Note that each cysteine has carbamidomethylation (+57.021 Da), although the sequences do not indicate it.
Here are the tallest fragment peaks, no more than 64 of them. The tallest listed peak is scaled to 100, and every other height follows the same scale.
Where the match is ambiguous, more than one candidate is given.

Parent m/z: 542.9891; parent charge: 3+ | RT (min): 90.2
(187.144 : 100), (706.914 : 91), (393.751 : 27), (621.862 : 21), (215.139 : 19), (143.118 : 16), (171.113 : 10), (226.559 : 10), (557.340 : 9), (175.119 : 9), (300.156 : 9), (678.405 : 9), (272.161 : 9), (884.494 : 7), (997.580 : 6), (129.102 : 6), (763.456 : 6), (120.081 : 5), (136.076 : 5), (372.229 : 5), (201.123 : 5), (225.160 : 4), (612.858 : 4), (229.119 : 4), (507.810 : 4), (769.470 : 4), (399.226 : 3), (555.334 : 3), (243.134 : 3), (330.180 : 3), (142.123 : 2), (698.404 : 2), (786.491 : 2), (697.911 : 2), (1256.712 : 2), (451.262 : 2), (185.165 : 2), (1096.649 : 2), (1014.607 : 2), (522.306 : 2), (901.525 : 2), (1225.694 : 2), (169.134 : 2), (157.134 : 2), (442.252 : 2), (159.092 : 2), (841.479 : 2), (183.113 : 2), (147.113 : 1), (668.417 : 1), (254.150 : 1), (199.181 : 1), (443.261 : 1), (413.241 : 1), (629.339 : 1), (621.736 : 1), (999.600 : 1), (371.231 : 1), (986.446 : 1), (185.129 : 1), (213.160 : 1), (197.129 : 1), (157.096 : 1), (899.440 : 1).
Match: TLGIEVLDTIIQRR
Est. probability: 99%
Modifications: none
Formula: C71H127N21O22
Theoretical neutral mass: 1625.9465 Da
Mass error: -0.6 ppm
Share of listed intensity explained: 86%
Bond coverage: 9 of 13
Species: Fervidobacterium pennivorans
Identified fragments:
(187.144 : 100) [a2], (706.914 : 91) [y12++], (393.751 : 27) [y6++], (621.862 : 21) [y10++], (215.139 : 19) [b2], (143.118 : 16) [int. LG-CO], (171.113 : 10) [int. LG], (226.559 : 10) [?], (557.340 : 9) [y9++], (175.119 : 9) [y1], (300.156 : 9) [int. GIE], (678.405 : 9) [y11++], (272.161 : 9) [b3], (884.494 : 7) [y7-NH3], (997.580 : 6) [y8-NH3], (129.102 : 6) [?], (763.456 : 6) [y13++], (120.081 : 5) [?], (136.076 : 5) [?], (372.229 : 5) [?], (201.123 : 5) [int. EV-CO], (225.160 : 4) [?], (612.858 : 4) [y10-H2O++], (229.119 : 4) [int. EV], (507.810 : 4) [y8++], (769.470 : 4) [y6-NH3], (399.226 : 3) [int. GIEV], (555.334 : 3) [y4-NH3], (243.134 : 3) [int. IE], (330.180 : 3) [?], (142.123 : 2) [?], (698.404 : 2) [y12-NH3++], (786.491 : 2) [y6], (697.911 : 2) [y12-H2O++], (1256.712 : 2) [?], (451.262 : 2) [y7++], (185.165 : 2) [int. VL-CO], (1096.649 : 2) [y9-NH3], (1014.607 : 2) [y8], (522.306 : 2) [?], (901.525 : 2) [y7], (1225.694 : 2) [y10-NH3], (169.134 : 2) [?], (157.134 : 2) [?], (442.252 : 2) [y3-NH3], (159.092 : 2) [?], (841.479 : 2) [?], (183.113 : 2) [?], (147.113 : 1) [?], (668.417 : 1) [y5-NH3], (254.150 : 1) [b3-H2O], (199.181 : 1) [?], (443.261 : 1) [?], (413.241 : 1) [int. LGIE], (629.339 : 1) [?], (621.736 : 1) [?], (999.600 : 1) [?], (371.231 : 1) [?], (986.446 : 1) [?], (185.129 : 1) [?], (213.160 : 1) [int. VL], (197.129 : 1) [b2-H2O], (157.096 : 1) [?], (899.440 : 1) [?].

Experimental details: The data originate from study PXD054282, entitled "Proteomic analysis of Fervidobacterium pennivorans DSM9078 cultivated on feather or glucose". Material from Fervidobacterium pennivorans DSM 9078 was analysed. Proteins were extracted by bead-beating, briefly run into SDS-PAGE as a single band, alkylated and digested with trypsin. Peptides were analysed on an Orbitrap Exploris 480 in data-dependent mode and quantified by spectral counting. The sample: strain: DSM 9078; genome: CP003260. The protein sample was treated with trypsin for digestion. Instrument used: Orbitrap Exploris 480.